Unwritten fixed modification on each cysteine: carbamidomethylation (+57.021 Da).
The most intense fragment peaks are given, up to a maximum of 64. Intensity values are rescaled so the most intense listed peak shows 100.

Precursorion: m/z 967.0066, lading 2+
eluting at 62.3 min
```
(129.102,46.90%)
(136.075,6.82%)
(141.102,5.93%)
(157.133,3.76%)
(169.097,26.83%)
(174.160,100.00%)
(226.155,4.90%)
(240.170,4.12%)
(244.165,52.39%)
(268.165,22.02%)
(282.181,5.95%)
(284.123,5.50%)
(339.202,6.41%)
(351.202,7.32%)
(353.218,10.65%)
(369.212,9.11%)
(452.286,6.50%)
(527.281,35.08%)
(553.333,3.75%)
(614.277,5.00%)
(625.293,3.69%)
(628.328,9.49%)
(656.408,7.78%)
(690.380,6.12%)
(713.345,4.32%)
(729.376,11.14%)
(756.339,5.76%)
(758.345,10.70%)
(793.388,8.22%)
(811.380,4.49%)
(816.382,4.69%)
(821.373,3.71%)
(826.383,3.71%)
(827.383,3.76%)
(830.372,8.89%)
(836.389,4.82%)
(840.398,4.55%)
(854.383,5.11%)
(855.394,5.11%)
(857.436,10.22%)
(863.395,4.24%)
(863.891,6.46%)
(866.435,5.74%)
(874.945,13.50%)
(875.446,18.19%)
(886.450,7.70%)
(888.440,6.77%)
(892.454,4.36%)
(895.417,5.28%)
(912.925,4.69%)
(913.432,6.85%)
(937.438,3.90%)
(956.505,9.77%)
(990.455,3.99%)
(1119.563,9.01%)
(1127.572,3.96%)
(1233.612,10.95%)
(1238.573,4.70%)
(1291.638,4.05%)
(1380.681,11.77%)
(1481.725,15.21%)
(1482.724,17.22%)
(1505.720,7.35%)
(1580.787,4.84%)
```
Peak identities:
129.10 y1-H2O
136.08 Imm-Y
157.13 a2
226.16 y2-H2O
244.17 y2
268.17 PAV internal
282.18 b3
284.12 PAD internal
353.22 b4
369.21 PAVT internal
452.29 b5
527.28 y5
553.33 b6
628.33 y6
729.38 y7
857.44 y8
866.44 y16-NH3^2
874.95 y16^2
875.45 y16^2 13C
956.51 y9
1119.56 y10
1233.61 y11
1380.68 y12
1481.73 y13
1482.72 y13 13C
1580.79 y14
First choice: ALPAVTFNYVQTTPADPK
Certainty: 99%
Alternatives: none
Modified residues: none | Calculated monoisotopic mass: 1931.9993 Da | Precursor error: -0.3 ppm | Intensity explained: 53% | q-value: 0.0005

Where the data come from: EVs from cells on MRS agar by differential centrifugation; 20 µg protein in SDS Tris buffer, sonicated, TCA precipitated, Trypsin/Lys-C digested; nanoLC (UltiMate 3000) with Q Exactive HF, data-dependent MS/MS. Recorded for this sample: organism: Lactiplantibacillus plantarum; strain: PCM 2675; material: extracellular vesicles; medium: MRS agar. The protein sample was treated with trypsin for digestion. Acquisition was done on Q Exactive HF.